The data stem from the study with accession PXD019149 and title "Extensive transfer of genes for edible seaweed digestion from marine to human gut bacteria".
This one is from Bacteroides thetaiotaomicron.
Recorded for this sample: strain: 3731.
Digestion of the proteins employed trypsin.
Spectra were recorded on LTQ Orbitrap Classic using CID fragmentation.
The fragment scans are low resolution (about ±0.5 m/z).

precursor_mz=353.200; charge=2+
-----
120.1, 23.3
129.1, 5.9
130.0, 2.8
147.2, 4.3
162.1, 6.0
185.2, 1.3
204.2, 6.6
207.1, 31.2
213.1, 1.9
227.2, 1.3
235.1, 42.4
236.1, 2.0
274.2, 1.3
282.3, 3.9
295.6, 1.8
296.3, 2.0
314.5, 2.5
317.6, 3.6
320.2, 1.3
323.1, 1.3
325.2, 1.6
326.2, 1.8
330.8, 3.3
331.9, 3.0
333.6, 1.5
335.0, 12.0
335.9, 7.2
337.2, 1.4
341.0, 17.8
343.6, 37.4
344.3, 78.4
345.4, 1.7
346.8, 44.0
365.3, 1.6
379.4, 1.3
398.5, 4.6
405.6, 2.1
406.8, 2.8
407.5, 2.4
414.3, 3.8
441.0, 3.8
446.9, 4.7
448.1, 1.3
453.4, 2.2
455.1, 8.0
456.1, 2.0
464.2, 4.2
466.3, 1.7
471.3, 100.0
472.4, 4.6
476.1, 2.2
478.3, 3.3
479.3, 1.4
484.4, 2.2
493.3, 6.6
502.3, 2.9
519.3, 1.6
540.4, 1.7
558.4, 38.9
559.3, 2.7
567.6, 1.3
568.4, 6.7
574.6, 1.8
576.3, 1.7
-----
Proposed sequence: FSGPLGK - 99%
Modifications: none | Chemical formula: C33H52N8O9 | Calculated monoisotopic mass: 704.3857 Da | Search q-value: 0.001 | From protein: Recombinase family protein (PO127_22065, A0AAP3SI02) | Position in protein: 197-203 | Protein's organism: Bacteroides thetaiotaomicron | Neutral mass: 704.385 Da | Order not fixed by the main ion series: P4-L5
Fragment ions: 471.3 y5, 344.3 prec-H2O++, 235.1 b2, 558.4 y6, 207.1 a2, 204.2 y2, 129.1 y1-H2O, 472.4 y5 13C, 147.2 y1, 414.3 y4, 502.3 b5, 559.3 b6, 453.4 y5-H2O